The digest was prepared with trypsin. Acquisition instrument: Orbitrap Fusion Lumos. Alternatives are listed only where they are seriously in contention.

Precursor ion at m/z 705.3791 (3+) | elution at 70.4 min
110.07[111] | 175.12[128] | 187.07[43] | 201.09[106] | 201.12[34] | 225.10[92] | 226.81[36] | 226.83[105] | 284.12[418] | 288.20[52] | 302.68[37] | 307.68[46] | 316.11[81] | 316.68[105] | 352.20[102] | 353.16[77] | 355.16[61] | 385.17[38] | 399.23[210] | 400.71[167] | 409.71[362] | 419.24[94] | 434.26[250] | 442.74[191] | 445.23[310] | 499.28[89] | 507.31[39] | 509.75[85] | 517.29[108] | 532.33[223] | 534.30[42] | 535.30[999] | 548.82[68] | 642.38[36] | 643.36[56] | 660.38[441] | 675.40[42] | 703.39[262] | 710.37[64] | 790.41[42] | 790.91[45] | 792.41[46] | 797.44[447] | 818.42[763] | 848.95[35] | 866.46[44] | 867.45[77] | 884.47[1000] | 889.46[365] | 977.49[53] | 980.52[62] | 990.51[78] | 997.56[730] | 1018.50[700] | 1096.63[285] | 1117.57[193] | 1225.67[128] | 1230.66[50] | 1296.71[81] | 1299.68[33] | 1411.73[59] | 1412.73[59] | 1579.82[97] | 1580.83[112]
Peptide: [+304.2071]-ETPADAEVISHQLMLR (confidence 99%)
Mods: a TMTpro tag on the N-terminus
Formula: C85[13C]7H153N23[15N]2O29S
Monoisotopic mass: 2113.1162 Da
Mass error: -0.4 ppm
Matched intensity: 85%
Bonds covered: 14 of 15
Order not shown by the fragments: P3-A4
Fragment assignments:
175.12	y1
288.20	y2
419.24	y3
532.33	y4
660.38	y5
797.44	y6
399.23	y6 2+
884.47	y7
442.74	y7 2+
997.56	y8
499.28	y8 2+
1096.63	y9
548.82	y9 2+
1225.67	y10
1296.71	y11
1411.73	y12
1579.82	y14
790.41	y14 2+
434.26	b1
535.30	b2
703.39	b4
818.42	b5
889.46	b6
1018.50	b7
1117.57	b8
1230.66	b9
643.36	y5-NH3
866.46	y7-H2O
867.45	y7-NH3
517.29	b2-H2O
1299.68	b10-H2O
507.31	a2
675.40	a4
990.51	a7
187.07	int AD
201.09	int AE
201.12	int IS
225.10	int SH
284.12	int PAD
316.11	int DAE
353.16	int SHQ
355.16	int PADA
385.17	int TPAD
110.07	imm. H
790.91	y14 2+ iso1
1412.73	y12 iso1
1580.83	y14 iso1